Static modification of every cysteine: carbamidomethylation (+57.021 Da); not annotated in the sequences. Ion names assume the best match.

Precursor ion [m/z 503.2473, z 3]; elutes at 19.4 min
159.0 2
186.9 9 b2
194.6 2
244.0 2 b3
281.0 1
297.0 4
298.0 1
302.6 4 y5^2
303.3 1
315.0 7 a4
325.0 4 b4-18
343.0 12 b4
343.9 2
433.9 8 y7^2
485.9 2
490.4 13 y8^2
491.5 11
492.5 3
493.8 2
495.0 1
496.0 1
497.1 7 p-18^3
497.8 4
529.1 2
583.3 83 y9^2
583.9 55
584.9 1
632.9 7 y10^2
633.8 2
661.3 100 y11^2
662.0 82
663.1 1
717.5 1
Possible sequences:
* GEGVWLFDTDGRR [99%]
PTMs: none
Chemical formula: C66H98N20O21
Precursor mass error: -1.0 ppm

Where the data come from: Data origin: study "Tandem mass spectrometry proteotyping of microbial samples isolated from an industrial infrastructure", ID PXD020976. Cell pellets lysed in LDS buffer with bead-beating, short SDS-PAGE migration, in-gel trypsin digestion, nanoLC C18 gradient, LTQ-Orbitrap XL MS/MS. Digested with trypsin. MS2 resolution: low (0.5 m/z tolerance).